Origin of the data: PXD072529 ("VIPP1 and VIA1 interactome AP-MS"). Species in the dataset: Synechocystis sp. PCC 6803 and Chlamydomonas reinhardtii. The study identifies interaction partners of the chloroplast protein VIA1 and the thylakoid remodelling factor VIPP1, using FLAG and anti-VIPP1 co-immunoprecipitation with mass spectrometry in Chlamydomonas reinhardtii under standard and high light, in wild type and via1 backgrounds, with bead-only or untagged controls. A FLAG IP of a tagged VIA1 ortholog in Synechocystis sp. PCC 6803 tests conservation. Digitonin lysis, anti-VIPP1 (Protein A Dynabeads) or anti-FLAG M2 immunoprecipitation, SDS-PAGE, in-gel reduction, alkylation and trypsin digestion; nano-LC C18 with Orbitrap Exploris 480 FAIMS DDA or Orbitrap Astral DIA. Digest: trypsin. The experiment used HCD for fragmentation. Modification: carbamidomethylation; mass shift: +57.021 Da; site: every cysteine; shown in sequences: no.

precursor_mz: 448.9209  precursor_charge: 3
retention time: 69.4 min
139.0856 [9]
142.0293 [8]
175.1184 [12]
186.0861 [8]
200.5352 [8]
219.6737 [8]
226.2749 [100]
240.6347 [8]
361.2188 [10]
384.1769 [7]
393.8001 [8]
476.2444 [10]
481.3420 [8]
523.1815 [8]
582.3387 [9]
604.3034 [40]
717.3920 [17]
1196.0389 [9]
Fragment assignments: y1 (175.12) | y3 (361.22) | y4 (476.24) | y5 (604.30) | y6 (717.39)
Leading candidate: VAASSLVLQDVSR
Reliability: 90%
Modifications: none
Chemical formula: C57H101N17O20
Intensity explained: 31%
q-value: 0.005
Source protein: Mitochondrial NADH:ubiquinone oxidoreductase 19 kDa subunit (CHLRE_09g416150v5, Q6QAY3)
Species: Chlamydomonas reinhardtii
Order not shown by the fragments: V1-V7, V11-S12